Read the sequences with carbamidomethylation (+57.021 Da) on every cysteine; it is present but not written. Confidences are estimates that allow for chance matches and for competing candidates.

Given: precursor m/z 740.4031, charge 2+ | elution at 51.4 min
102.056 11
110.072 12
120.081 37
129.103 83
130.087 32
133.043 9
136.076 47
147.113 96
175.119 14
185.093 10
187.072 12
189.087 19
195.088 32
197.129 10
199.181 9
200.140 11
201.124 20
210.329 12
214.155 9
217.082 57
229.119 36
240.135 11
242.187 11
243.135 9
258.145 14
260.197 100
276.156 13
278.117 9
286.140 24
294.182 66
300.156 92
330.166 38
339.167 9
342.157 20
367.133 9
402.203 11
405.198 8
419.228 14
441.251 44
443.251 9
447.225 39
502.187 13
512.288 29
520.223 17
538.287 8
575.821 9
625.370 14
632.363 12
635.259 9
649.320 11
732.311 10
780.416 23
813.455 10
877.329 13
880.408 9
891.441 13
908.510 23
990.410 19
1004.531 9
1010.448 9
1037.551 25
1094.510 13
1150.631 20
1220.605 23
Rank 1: SELLQ(deam)KLEYDIK (confident)
Mods: deamidation on Q5; Precursor mass error: +3.3 ppm; Intensity explained: 45%; Bonds covered: 8 of 11; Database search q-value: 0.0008; Neutral mass: 1478.792 Da; Order not shown by the fragments: S1-E2, L7-E8, Y9-D10
Fragment assignments:
m/z 147.113: y1
m/z 260.197: y2
m/z 538.287: y4
m/z 780.416: y6
m/z 908.510: y7
m/z 1037.551: y8
m/z 1150.631: y9
m/z 575.821: y9++
m/z 632.363: y10++
m/z 217.082: b2
m/z 330.166: b3
m/z 443.251: b4
m/z 1220.605: b10
m/z 129.103: y1-H2O
m/z 130.087: y1-NH3
m/z 242.187: y2-H2O
m/z 649.320: y5-H2O
m/z 189.087: a2
m/z 102.056: E immonium
m/z 136.076: Y immonium

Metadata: Organism(s): Actinia fragacea. The digest was prepared with trypsin. Peptides were fragmented with HCD and the spectra were recorded on Q Exactive HF.